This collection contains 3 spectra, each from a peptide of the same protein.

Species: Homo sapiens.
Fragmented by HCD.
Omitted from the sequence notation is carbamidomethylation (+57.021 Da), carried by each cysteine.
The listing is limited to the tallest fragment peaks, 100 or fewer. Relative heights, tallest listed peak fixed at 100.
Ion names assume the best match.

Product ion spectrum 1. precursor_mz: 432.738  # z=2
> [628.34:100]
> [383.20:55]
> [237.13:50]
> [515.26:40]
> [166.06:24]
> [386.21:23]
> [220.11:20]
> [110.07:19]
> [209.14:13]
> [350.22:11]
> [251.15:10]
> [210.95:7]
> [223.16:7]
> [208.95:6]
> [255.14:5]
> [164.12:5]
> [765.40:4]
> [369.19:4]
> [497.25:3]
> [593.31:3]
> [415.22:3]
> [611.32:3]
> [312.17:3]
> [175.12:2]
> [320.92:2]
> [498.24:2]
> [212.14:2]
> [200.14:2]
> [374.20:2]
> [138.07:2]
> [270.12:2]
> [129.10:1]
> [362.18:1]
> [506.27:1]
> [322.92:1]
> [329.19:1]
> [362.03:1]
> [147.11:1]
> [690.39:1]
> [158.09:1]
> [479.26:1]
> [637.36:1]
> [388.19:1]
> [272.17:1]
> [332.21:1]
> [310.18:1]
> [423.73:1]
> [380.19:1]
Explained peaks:
  110.07 Imm-H
  158.09 y(1)-NH3
  175.12 y(1)
  209.14 a(2)
  223.16 int HL-CO
  237.13 b(2)
  251.15 int HL
  255.14 y(2)-NH3
  272.17 y(2)
  312.17 y(3)-NH3
  329.19 y(3)
  332.21 b(3)-H2O
  350.22 b(3)
  362.18 int HLE-H2O
  369.19 y(4)-NH3
  374.20 y(7)-H2O^2+
  380.19 int HLE
  383.20 y(7)^2+
  386.21 y(4)
  423.73 precursor-H2O^2+
  479.26 b(4)
  497.25 y(5)-H2O
  498.24 y(5)-NH3
  515.26 y(5)
  593.31 b(6)
  611.32 y(6)-NH3
  628.34 y(6)
  765.40 y(7)
Interpretation: VHLEGGPR 0.99

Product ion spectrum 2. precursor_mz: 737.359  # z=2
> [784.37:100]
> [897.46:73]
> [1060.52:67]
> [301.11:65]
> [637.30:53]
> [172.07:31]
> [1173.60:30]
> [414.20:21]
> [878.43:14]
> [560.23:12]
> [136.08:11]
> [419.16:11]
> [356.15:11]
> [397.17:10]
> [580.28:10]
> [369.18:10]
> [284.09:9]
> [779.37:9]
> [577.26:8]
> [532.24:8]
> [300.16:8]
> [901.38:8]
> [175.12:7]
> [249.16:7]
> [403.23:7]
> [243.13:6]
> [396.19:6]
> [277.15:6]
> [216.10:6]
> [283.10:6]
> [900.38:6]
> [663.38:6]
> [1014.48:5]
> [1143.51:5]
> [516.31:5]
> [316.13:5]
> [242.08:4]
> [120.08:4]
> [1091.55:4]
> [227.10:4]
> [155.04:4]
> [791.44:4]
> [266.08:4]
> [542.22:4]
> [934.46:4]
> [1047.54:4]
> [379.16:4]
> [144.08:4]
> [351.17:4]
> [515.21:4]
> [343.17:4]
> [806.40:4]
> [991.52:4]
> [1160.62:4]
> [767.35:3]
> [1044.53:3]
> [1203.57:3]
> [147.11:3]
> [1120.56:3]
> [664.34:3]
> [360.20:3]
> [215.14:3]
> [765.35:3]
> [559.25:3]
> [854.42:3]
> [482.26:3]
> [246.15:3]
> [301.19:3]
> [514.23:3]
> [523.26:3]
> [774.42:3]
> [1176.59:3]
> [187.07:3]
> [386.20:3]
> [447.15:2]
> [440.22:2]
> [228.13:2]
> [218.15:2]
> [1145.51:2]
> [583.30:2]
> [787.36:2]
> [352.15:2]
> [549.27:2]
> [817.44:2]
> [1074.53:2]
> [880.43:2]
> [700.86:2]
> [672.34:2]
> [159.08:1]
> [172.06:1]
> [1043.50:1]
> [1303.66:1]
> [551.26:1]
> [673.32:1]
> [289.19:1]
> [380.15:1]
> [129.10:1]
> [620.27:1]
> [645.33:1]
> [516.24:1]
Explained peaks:
  120.08 Imm-F
  136.08 Imm-Y
  144.08 a(2)
  155.04 b(2)-NH3
  159.08 int GE-CO
  172.07 b(2)
  175.12 y(1)
  187.07 int GE
  215.14 int EL-CO
  243.13 int EL
  246.15 y(2)
  249.16 int LY-CO
  277.15 int LY
  283.10 b(3)-H2O
  284.09 b(3)-NH3
  300.16 int GEL
  301.11 b(3)
  343.17 y(3)-NH3
  360.20 y(3)
  386.20 a(4)
  396.19 b(4)-H2O
  397.17 b(4)-NH3
  414.20 b(4)
  523.26 y(4)
  549.27 a(5)
  559.25 b(5)-H2O
  560.23 b(5)-NH3
  577.26 b(5)
  580.28 y(5)
  620.27 y(6)-NH3
  637.30 y(6)
  672.34 b(6)-H2O
  673.32 b(6)-NH3
  767.35 y(7)-NH3
  784.37 y(7)
  880.43 y(8)-NH3
  897.46 y(8)
  1043.50 y(9)-NH3
  1060.52 y(9)
  1173.60 y(10)
Interpretation: NGELYIFGGYNAR 0.99

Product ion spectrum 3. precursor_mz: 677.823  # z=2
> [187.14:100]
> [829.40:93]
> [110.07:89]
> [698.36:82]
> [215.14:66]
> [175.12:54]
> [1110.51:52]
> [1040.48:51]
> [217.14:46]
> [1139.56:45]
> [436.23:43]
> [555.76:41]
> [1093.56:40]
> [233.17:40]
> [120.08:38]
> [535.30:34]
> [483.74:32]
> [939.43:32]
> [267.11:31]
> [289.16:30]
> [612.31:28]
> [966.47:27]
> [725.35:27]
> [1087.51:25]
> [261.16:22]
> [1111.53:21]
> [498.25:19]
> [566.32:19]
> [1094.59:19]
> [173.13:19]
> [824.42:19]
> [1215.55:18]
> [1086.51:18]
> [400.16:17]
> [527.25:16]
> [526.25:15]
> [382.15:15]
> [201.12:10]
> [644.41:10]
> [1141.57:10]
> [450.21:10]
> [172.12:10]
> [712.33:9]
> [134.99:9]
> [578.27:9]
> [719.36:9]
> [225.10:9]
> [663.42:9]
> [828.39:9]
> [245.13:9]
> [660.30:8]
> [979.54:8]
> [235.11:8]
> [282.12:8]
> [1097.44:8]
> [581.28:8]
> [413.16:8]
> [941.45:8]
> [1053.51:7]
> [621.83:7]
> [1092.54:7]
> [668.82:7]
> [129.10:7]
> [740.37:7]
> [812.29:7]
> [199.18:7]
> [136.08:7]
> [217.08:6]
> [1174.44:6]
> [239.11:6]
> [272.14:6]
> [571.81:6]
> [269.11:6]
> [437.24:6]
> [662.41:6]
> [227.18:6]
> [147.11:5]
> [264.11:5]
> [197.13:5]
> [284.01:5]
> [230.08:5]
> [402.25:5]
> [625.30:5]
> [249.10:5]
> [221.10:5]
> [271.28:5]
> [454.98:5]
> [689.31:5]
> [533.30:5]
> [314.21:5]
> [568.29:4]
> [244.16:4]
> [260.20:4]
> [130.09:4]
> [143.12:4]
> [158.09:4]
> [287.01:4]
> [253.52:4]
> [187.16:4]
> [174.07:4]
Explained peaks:
  110.07 Imm-H
  120.08 Imm-F
  136.08 Imm-Y
  158.09 y(1)-NH3
  175.12 y(1)
  217.14 a(2)
  225.10 int SH
  245.13 b(2)
  264.11 int GSH-H2O
  269.11 int HM
  272.14 y(3)-NH3
  282.12 int GSH
  289.16 y(3)
  436.23 y(4)
  483.74 y(8)^2+
  526.25 b(5)
  527.25 y(9)^2+
  535.30 y(5)
  555.76 y(10)^2+
  612.31 y(11)^2+
  668.82 precursor-H2O^2+
  698.36 y(6)
  829.40 y(7)
  966.47 y(8)
  1053.51 y(9)
  1110.51 y(10)
Interpretation: MLGSHMYVFGGR 0.99

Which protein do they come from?
Kelch domain-containing protein 3 (KLHDC3, Q9BQ90).

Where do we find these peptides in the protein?
VHLEGGPR (6-13), MLGSHMYVFGGR (187-198), NGELYIFGGYNAR (248-260).

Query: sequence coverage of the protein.
The coverage comes to 33 of 382 residues, or 9%.